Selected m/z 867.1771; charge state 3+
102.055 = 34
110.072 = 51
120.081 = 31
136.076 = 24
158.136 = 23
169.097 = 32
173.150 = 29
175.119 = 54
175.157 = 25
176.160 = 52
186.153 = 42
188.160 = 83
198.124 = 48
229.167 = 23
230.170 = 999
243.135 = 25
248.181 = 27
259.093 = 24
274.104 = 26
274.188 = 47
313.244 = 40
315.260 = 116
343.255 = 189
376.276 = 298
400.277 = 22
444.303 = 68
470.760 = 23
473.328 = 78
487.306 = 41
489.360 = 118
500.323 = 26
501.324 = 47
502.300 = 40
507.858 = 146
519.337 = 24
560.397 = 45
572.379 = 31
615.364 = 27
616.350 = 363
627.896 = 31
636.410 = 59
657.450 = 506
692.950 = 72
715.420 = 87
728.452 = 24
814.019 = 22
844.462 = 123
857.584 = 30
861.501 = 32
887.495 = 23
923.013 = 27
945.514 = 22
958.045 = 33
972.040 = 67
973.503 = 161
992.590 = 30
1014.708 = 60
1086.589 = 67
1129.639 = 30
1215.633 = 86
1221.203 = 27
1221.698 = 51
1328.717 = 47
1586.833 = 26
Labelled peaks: y1 +K[+229.1629] = 376.276 | y2 +L = 489.360 | y3 +A = 560.397 | y4 +P = 657.450 | y5 +K[+229.1629] = 1014.708 | y5++ = 507.858 | y6++ +E = 572.379 | y7++ +Q = 636.410 | y8++ +I = 692.950 | y10++ +LE = 814.019 | y13++ +VEE = 992.590 | b1 +[+229.1629]-L = 343.255 | b2 +T = 444.303 | b3 +G = 501.324 | b4 +D = 616.350 | b5 +V = 715.420 | b6 +E = 844.462 | b7 +E = 973.503 | b8 +L = 1086.589 | b9 +E = 1215.633 | b10 +I = 1328.717 | b13++ +QEK[+229.1629] = 972.040 | y7-NH3++ = 627.896 | a1 = 315.260 | a3 = 473.328 | a7 = 945.514 | p-NH3+++ = 861.501 | int(PA) = 169.097 | int(EL) = 243.135 | int(EE) = 259.093 | int(TGD) = 274.104 | int(EK[+229.1629]) = 487.306 | int(QEK[+229.1629]) = 615.364 | int(IQEK[+229.1629]) = 728.452 | immonium E = 102.055 | tag ion = 230.170
Candidate: [+229.1629]-LTGDVEELEIQEK[+229.1629]PALK[+229.1629] (99%)
Calculated monoisotopic mass: 2598.5089 Da | Backbone bonds with an ion: 16 of 16 | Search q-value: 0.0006 | Protein: Cleavage and polyadenylation specificity factor subunit 3 (Cpsf3, Q9QXK7)

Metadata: The sample under study is from Mus musculus. Sample details: strain: C57BL/6 background; material: tibialis anterior muscle; health: mixed: healthy and Duchenne muscular dystrophy models; time: 16 weeks of age; multiplexed genotypes: wild type, mdx, mdx52 (3 mice each); fraction: IEF fraction 37. Enzyme used for proteolysis: trypsin. Note that the data were acquired on Q Exactive with HCD fragmentation.